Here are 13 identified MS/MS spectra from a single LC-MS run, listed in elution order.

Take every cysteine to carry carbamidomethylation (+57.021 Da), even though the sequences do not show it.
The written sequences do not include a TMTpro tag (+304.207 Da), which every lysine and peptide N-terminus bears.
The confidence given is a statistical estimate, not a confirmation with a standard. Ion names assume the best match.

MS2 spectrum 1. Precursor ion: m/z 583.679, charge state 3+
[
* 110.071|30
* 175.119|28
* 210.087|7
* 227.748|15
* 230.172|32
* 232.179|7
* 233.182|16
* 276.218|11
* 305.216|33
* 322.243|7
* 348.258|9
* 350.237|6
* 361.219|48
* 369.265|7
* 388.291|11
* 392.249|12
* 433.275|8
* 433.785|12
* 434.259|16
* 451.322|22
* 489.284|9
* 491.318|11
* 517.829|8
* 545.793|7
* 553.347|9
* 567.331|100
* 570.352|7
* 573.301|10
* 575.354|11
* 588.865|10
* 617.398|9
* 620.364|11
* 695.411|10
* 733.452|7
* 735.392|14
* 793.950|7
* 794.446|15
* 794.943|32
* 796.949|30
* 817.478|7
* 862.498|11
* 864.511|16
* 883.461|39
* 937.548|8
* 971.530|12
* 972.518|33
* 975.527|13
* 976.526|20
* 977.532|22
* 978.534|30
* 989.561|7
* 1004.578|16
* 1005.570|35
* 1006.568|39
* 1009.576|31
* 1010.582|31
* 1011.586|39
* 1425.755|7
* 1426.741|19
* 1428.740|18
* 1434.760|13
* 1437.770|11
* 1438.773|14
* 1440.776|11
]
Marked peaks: y1 +R at 175.119, y3 +SV at 361.219, y5 +PD at 573.301, y9 at 883.461, b1++ +K at 369.265, b2++ +E at 433.785, b4++ +PA at 517.829, b5++ +A at 553.347, b6++ +A at 588.865, whole tag at 305.216
Best candidate: KEPAAAPDSVR (90%)
Modifications: only the fixed ones
Formula: C64[13C]14H131N17[15N]4O23
Explained intensity: 18%
Cleavages seen: 7 of 10
Order not shown by the fragments: P3-A4, P7-D8, S9-V10

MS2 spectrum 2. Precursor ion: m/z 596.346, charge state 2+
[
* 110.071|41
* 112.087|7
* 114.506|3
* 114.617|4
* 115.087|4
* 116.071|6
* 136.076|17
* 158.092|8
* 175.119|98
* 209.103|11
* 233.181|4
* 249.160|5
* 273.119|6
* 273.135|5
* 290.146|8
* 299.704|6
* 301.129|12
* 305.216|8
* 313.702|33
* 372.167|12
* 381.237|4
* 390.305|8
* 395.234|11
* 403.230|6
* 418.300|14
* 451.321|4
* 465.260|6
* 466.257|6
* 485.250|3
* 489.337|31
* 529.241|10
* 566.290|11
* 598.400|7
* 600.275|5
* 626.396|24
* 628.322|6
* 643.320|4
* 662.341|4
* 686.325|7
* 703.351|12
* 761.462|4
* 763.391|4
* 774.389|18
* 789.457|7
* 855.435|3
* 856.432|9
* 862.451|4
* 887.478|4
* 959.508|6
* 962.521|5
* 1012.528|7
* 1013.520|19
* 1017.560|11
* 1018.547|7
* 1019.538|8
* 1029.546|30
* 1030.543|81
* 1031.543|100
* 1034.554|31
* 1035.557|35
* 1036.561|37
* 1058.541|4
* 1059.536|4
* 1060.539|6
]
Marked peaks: y1 +R at 175.119, y2 +D at 290.146, y3 +I at 403.230, y4 +Y at 566.290, y5 +H at 703.351, y6 +A at 774.389, b1 +L at 418.300, b2 +A at 489.337, b3 +H at 626.396, b4 +Y at 789.457, b4++ at 395.234, b6 +ID at 1017.560, y1-NH3 at 158.092, y2-NH3 at 273.119, y5-NH3 at 686.325, a1 at 390.305, a3 at 598.400, a4 at 761.462, internal AHY at 372.167, internal AHYI at 485.250, internal HYID at 529.241, immonium H at 110.071, immonium R-NH3 at 112.087, immonium Y at 136.076, whole tag at 305.216
Best candidate: LAHYIDR (95%)
Modifications: only the fixed ones
Formula: C48[13C]7H87N13[15N]2O14
Explained intensity: 42%
Cleavages seen: 6 of 6
Order not shown by the fragments: none

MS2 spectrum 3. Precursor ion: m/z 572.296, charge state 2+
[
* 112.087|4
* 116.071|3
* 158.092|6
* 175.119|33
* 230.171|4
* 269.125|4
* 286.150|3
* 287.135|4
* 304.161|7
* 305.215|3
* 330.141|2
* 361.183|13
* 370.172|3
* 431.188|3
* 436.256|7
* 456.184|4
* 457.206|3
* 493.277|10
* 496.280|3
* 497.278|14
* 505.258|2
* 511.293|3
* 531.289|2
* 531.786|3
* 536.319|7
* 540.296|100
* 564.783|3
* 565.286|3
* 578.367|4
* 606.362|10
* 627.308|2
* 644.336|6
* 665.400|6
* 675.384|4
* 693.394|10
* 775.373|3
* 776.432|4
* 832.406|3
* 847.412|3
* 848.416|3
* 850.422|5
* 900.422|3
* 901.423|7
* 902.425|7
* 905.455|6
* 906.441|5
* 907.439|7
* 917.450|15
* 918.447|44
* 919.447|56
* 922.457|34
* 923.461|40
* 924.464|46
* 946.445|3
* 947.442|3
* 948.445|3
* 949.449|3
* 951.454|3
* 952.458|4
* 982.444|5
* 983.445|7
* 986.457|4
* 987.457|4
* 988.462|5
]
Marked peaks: y1 +R at 175.119, y2 +E at 304.161, b1 +M at 436.256, b2 +G at 493.277, b3 +L at 606.362, b4 +S at 693.394, y1-NH3 at 158.092, y2-H2O at 286.150, y2-NH3 at 287.135, y6-CH4SO at 644.336, b4-H2O at 675.384, b5-CH4SO at 776.432, b6-H2O at 951.454, a3 at 578.367, a4 at 665.400, precursor-CH4SO++ at 540.296, immonium R-NH3 at 112.087, whole tag at 305.215, b6-H2O isotope at 952.458
Best candidate: MGLSM(ox)ER (99%)
Modifications: oxidation on M5
Formula: C40[13C]7H83N11[15N]2O15S2
Explained intensity: 36%
Cleavages seen: 6 of 6
Order not shown by the fragments: none

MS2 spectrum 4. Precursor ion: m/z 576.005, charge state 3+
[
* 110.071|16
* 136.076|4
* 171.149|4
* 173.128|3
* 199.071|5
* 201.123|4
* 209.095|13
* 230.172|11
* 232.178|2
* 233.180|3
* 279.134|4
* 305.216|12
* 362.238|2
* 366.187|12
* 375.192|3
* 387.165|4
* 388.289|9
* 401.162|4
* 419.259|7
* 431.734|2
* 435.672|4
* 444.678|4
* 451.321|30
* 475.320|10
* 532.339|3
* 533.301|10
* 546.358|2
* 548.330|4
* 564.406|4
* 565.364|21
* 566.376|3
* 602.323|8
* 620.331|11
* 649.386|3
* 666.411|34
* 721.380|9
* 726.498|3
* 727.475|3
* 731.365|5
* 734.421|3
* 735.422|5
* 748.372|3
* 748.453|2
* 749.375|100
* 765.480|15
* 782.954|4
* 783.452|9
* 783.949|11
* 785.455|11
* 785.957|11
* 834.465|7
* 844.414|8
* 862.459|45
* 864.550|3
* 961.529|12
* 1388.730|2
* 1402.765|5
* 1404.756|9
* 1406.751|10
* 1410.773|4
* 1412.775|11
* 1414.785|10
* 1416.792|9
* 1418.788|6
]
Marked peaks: y1 +K at 451.321, y2 +N at 565.364, y3 +T at 666.411, y4 +V at 765.480, y5 +V at 864.550, b1 +N at 419.259, b3 +GG at 533.301, b4 +S at 620.331, b5 +E at 749.375, b6 +I at 862.459, b7 +V at 961.529, y3-NH3 at 649.386, y4-NH3 at 748.453, b4-H2O at 602.323, b5-H2O at 731.365, a5 at 721.380, a6 at 834.465, internal VT-CO at 173.128, internal VT at 201.123, whole tag at 305.216
Best candidate: NGGSEIVVTNK (99%)
Modifications: only the fixed ones
Formula: C62[13C]14H130N16[15N]4O24
Explained intensity: 56%
Cleavages seen: 9 of 10
Order not shown by the fragments: none

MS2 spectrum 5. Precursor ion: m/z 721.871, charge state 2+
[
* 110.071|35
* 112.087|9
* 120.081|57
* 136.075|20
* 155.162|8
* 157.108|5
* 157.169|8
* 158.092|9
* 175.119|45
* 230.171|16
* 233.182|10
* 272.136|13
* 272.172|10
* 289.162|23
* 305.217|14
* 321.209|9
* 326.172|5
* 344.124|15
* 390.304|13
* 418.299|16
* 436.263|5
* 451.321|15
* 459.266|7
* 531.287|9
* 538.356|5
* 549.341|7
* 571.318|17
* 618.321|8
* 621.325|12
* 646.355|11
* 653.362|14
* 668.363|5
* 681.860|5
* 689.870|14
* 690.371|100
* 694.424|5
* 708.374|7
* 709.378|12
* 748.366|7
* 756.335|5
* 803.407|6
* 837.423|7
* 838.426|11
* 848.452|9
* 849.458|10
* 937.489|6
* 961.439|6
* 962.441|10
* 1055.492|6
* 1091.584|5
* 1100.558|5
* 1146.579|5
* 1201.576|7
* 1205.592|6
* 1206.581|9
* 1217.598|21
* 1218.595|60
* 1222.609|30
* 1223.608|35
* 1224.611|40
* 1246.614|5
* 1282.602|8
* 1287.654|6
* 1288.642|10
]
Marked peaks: y1 +R at 175.119, y2 +N at 289.162, y4 +LE at 531.287, b1 +L at 418.299, b2 +M at 549.341, y1-H2O at 157.108, y1-NH3 at 158.092, y2-NH3 at 272.136, y8-CH4SO at 961.439, b5-CH4SO at 848.452, a1 at 390.304, precursor-CH4SO++ at 689.870, immonium R-NH3 at 112.087, whole tag at 305.217, b5-CH4SO isotope at 849.458
Best candidate: LMM(ox)SELENR (85%)
Modifications: oxidation on M3
Formula: C53[13C]7H104N14[15N]2O20S2
Explained intensity: 22%
Cleavages seen: 5 of 8
Order not shown by the fragments: M3-E5, L6-E7

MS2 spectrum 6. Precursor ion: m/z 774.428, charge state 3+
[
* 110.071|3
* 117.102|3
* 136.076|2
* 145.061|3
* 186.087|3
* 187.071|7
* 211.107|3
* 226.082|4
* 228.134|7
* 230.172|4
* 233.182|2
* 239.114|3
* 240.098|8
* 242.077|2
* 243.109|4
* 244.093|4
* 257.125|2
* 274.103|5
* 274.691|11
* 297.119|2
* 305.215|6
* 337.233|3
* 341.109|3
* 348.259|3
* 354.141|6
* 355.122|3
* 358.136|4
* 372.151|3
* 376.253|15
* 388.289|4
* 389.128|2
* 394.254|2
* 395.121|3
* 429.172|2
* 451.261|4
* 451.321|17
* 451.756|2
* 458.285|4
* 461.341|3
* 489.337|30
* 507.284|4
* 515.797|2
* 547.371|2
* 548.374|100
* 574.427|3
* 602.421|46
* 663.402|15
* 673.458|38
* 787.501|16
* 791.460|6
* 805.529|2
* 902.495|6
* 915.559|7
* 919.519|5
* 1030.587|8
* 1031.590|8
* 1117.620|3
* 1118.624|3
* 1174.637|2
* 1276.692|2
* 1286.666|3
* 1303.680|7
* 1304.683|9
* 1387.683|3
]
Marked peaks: y1 +K at 451.321, y2 +P at 548.374, y2++ at 274.691, y3 +D at 663.402, y4 +Q at 791.460, y5 +Q at 919.519, b1 +A at 376.253, b2 +L at 489.337, b3 +L at 602.421, b4 +A at 673.458, b5 +N at 787.501, b6 +Q at 915.559, b7 +D at 1030.587, b8 +S at 1117.620, b9 +G at 1174.637, b10 +E at 1303.680, y5-NH3 at 902.495, y5-H2O++ at 451.261, b10-NH3 at 1286.666, a1 at 348.259, a2 at 461.341, a3 at 574.427, internal SG at 145.061, internal AN at 186.087, internal GE at 187.071, internal VQ at 228.134, internal NQ at 243.109, internal QD at 244.093, internal QQ at 257.125, internal SGE at 274.103, internal NQD at 358.136, internal QQD at 372.151, internal DSGE at 389.128, internal ANQD at 429.172, whole tag at 305.215, b7 isotope at 1031.590, b8 isotope at 1118.624, b10 isotope at 1304.683
Best candidate: ALLANQDSGEVQQDPK (99%)
Modifications: only the fixed ones
Formula: C87[13C]14H167N23[15N]4O34
Explained intensity: 84%
Cleavages seen: 15 of 15
Order not shown by the fragments: none

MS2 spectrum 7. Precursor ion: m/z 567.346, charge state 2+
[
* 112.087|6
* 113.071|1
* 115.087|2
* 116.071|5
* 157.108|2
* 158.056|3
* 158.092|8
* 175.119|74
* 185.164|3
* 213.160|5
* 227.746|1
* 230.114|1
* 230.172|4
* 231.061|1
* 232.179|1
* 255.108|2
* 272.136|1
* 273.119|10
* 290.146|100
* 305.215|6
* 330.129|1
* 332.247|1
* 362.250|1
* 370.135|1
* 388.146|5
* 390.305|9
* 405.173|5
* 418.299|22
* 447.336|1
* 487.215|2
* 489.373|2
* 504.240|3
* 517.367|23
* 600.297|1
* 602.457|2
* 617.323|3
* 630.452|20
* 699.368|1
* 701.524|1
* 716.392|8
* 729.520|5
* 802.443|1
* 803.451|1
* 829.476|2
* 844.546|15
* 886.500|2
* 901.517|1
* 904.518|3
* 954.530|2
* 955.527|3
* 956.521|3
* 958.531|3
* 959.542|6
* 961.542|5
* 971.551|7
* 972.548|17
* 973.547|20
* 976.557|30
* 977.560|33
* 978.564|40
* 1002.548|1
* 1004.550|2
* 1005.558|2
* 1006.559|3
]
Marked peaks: y1 +R at 175.119, y2 +D at 290.146, y3 +D at 405.173, y4 +V at 504.240, y5 +L at 617.323, y6 +V at 716.392, b1 +I at 418.299, b2 +V at 517.367, b3 +L at 630.452, b4 +V at 729.520, b5 +D at 844.546, y1-H2O at 157.108, y1-NH3 at 158.092, y2-H2O at 272.136, y2-NH3 at 273.119, y3-NH3 at 388.146, y4-NH3 at 487.215, y5-NH3 at 600.297, y6-NH3 at 699.368, a1 at 390.305, a2 at 489.373, a3 at 602.457, a4 at 701.524, internal VL-CO at 185.164, internal VL at 213.160, internal DD at 231.061, internal VDD at 330.129, immonium R-NH3 at 112.087, whole tag at 305.215
Best candidate: IVLVDDR (99%)
Modifications: only the fixed ones
Formula: C44[13C]7H89N11[15N]2O15
Explained intensity: 62%
Cleavages seen: 6 of 6
Order not shown by the fragments: none

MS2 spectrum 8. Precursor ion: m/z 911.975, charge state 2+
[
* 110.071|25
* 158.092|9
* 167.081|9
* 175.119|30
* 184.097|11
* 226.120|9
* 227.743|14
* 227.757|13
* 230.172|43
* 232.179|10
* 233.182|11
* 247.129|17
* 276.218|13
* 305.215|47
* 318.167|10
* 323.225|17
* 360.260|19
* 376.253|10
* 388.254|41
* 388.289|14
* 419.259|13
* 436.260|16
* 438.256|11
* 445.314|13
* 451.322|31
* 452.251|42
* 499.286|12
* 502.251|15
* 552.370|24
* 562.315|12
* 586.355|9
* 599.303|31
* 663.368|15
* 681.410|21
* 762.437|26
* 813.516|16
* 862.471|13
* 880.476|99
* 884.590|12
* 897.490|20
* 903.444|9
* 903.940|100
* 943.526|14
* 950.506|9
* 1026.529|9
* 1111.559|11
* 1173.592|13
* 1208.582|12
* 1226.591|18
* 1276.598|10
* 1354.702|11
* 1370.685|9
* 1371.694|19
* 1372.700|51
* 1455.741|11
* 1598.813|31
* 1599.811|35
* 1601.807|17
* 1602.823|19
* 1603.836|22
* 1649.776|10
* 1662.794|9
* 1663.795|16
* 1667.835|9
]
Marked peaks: y1 +K at 451.322, y2 +T at 552.370, y3 +E at 681.410, y5 +SE at 897.490, y6 +E at 1026.529, y7 +F at 1173.592, y9 +PT at 1371.694, b1 +M(ox) at 452.251, b3-CH4SO at 586.355, b5-CH4SO at 862.471, whole tag at 305.215
Best candidate: M(ox)PTFESEETK (90%)
Modifications: oxidation on M1
Formula: C67[13C]14H129N13[15N]4O27S
Explained intensity: 19%
Cleavages seen: 7 of 9
Order not shown by the fragments: P2-T3, S6-E7

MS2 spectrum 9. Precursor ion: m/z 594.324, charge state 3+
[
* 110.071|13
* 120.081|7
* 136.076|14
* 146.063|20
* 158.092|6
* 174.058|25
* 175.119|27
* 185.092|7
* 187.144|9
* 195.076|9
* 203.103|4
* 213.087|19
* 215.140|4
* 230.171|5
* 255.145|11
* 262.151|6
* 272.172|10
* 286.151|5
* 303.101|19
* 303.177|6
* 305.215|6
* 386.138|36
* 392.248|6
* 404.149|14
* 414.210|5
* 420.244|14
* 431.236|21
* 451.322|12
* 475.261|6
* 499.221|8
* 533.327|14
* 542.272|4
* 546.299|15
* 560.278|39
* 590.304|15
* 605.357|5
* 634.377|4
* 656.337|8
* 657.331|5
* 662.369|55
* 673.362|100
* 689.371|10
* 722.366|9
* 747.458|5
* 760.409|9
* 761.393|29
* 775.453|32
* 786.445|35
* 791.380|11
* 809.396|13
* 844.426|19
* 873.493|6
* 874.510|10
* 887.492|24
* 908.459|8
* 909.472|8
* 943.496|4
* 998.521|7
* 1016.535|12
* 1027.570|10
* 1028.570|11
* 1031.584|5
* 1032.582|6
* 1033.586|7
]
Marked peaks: y1 +R at 175.119, y2 +P at 272.172, y5 +GFN at 590.304, y6 +V at 689.371, y7 +A at 760.409, y8 +L at 873.493, b1 +S at 392.248, b4 +TND at 722.366, b5 +S at 809.396, b6 +V at 908.459, y1-NH3 at 158.092, y2-NH3 at 255.145, b5-H2O at 791.380, immonium F at 120.081, whole tag at 305.215
Best candidate: STNDSVLAVGFNPR (99%)
Modifications: only the fixed ones
Formula: C71[13C]7H126N20[15N]2O25
Explained intensity: 17%
Cleavages seen: 9 of 13
Order not shown by the fragments: T2-D4, G10-N12

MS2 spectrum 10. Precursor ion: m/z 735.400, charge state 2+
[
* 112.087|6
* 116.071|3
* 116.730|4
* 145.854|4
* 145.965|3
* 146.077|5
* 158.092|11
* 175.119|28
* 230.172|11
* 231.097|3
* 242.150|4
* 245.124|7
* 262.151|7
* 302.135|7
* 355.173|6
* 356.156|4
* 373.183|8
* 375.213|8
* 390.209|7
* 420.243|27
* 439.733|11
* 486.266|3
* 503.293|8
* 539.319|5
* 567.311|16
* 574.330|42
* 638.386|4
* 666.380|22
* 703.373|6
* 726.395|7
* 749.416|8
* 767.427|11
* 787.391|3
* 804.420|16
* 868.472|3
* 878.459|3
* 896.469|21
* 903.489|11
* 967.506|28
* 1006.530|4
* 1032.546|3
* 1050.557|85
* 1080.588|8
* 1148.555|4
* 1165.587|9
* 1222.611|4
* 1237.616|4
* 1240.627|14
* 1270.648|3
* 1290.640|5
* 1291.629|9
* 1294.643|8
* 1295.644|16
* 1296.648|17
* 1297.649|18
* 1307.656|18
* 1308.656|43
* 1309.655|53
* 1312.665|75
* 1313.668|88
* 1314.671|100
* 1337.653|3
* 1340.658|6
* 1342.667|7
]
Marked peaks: y1 +R at 175.119, y2 +S at 262.151, y3 +Q at 390.209, y4 +L at 503.293, y5 +A at 574.330, y6 +E at 703.373, y7 +T at 804.420, y8 +V at 903.489, y9 +F at 1050.557, b1 +D at 420.243, b2 +F at 567.311, b3 +V at 666.380, b4 +T at 767.427, b5 +E at 896.469, b6 +A at 967.506, b7 +L at 1080.588, y1-NH3 at 158.092, y2-NH3 at 245.124, y3-NH3 at 373.183, y4-NH3 at 486.266, y7-NH3 at 787.391, y9-H2O at 1032.546, b4-H2O at 749.416, b5-H2O at 878.459, a2 at 539.319, a3 at 638.386, a5 at 868.472, precursor-H2O++ at 726.395, internal TE at 231.097, internal LQ at 242.150, internal TEA at 302.135, immonium R-NH3 at 112.087
Best candidate: DFVTEALQSR (99%)
Modifications: only the fixed ones
Formula: C58[13C]7H105N15[15N]2O21
Explained intensity: 43%
Cleavages seen: 9 of 9
Order not shown by the fragments: none

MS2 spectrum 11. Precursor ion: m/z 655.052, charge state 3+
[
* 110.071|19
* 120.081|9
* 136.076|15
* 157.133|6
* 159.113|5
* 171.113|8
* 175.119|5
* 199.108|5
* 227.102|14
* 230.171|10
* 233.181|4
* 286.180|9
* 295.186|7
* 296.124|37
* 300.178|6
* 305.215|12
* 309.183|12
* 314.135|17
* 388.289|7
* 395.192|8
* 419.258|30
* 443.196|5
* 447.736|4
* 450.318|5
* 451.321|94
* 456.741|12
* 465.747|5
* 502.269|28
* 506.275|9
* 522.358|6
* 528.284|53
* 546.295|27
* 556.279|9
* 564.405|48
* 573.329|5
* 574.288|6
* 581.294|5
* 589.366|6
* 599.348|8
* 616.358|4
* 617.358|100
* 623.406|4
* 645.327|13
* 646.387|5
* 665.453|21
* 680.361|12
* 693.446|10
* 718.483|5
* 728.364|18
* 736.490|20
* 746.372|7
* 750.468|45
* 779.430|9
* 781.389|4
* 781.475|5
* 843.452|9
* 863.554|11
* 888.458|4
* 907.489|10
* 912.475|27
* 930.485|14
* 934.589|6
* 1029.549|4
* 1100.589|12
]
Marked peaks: y1 +K at 451.321, y2 +L at 564.405, y3 +E at 693.446, y4 +G at 750.468, y5 +I at 863.554, y6 +A at 934.589, b1 +N at 419.258, b3 +PT at 617.358, b5 +PE at 843.452, b6 +S at 930.485, b7 +V at 1029.549, b8 +A at 1100.589, b3-H2O at 599.348, b6-H2O at 912.475, a3 at 589.366, internal VA at 171.113, internal PT at 199.108, internal PE at 227.102, internal PES-H2O at 296.124, internal PES at 314.135, whole tag at 305.215
Best candidate: NPTPESVAIGELK (99%)
Modifications: only the fixed ones
Formula: C75[13C]14H149N17[15N]4O27
Explained intensity: 54%
Cleavages seen: 10 of 12
Order not shown by the fragments: P2-T3, P4-E5

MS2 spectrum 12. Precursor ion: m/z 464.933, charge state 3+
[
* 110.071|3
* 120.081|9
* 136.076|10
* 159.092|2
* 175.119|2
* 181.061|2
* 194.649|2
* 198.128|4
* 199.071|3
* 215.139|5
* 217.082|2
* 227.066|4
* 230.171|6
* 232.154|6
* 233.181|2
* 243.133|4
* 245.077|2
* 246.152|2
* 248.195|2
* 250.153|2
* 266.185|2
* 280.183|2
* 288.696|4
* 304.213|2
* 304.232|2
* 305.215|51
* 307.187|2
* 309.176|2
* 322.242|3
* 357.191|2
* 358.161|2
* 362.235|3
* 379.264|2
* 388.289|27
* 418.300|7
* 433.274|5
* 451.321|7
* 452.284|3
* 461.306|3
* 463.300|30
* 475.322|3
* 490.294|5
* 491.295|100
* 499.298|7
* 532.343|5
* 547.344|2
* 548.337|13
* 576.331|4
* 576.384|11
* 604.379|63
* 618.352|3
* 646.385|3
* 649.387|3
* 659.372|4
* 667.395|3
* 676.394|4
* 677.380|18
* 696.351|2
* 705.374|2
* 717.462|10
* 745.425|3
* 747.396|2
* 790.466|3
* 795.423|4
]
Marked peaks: y1 +R at 175.119, y4 +PQV at 499.298, y4++ at 250.153, b1 +L at 418.300, b4 +FDD at 795.423, immonium F at 120.081, whole tag at 305.215
Best candidate: LFDDVPQVR (90%)
Modifications: only the fixed ones
Formula: C57[13C]7H102N14[15N]2O18
Explained intensity: 16%
Cleavages seen: 4 of 8
Order not shown by the fragments: F2-D4, P6-V8

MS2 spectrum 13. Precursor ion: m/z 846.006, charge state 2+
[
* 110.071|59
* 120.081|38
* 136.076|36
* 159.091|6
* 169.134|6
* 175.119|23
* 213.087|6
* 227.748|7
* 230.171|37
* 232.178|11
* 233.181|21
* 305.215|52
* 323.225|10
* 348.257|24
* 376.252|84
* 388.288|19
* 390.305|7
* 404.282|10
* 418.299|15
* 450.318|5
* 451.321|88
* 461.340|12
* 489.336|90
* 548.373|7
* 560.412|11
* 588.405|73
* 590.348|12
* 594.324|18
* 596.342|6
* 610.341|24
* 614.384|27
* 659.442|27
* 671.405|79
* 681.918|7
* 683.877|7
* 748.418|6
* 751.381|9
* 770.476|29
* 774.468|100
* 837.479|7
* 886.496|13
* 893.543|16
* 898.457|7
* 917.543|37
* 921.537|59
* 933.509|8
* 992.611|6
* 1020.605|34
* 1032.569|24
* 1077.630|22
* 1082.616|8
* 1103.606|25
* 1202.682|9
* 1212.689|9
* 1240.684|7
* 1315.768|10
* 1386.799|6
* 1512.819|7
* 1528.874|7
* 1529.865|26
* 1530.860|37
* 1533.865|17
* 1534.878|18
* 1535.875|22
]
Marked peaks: y1 +K at 451.321, y2 +Y at 614.384, y3 +G at 671.405, y4 +V at 770.476, y5 +F at 917.543, y6 +D at 1032.569, y7 +A at 1103.606, y8 +V at 1202.682, y9 +L at 1315.768, b1 +A at 376.252, b2 +L at 489.336, b3 +V at 588.405, b4 +A at 659.442, b5 +D at 774.468, b6 +F at 921.537, b7 +V at 1020.605, b8 +G at 1077.630, b9 +Y at 1240.684, a1 at 348.257, a2 at 461.340, a3 at 560.412, a6 at 893.543, a7 at 992.611, a9 at 1212.689, immonium F at 120.081, immonium Y at 136.076, whole tag at 305.215
Best candidate: ALVADFVGYK (99%)
Modifications: only the fixed ones
Formula: C68[13C]14H129N13[15N]4O20
Explained intensity: 66%
Cleavages seen: 9 of 9
Order not shown by the fragments: none

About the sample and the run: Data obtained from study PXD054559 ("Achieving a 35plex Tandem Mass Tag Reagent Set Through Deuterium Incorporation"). organism=Homo sapiens. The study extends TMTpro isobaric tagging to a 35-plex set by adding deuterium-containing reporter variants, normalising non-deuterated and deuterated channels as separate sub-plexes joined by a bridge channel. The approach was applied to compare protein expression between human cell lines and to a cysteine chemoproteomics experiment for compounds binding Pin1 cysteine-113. Recorded for this sample: material: cells. Protease for the digest: trypsin. Fragmentation technique: HCD.